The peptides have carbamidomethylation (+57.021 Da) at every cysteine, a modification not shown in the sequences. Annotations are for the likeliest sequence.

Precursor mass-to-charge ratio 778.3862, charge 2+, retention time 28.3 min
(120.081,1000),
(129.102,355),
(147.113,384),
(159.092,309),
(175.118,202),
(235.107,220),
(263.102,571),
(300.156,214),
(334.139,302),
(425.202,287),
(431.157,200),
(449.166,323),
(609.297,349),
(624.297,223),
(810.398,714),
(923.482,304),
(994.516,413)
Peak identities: 147.113: y1 +K | 425.202: y3 +YD | 624.297: y5 +AQ | 810.398: y7 +SV | 923.482: y8 +L | 994.516: y9 +A | 263.102: b2 +FD | 334.139: b3 +A | 449.166: b4 +D | 129.102: y1-H2O | 431.157: b4-H2O | 235.107: a2 | 300.156: internal-ADL | 120.081: Imm-F
Sequence: FDADLALSVAQYDK
Conf.: very strong, 99%
Modifications: none; Elemental formula: C70H106N16O24; Explained intensity: 87%; Precursor neutral mass: 1554.758 Da; Stretches of unproven order: F1-D2, S8-V9, A10-Q11, Y12-D13

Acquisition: Metaproteomic analysis of biological traces recovered from historical garments to identify proteins from humans, microbes and other organisms. Thirteen textile samples were analysed. Sample conditions: material: biological traces on historical clothing; extract: SDS-PAGE single band, trypsin digest. The peptides come from proteins digested with trypsin. What were the spectra measured on? Orbitrap Astral.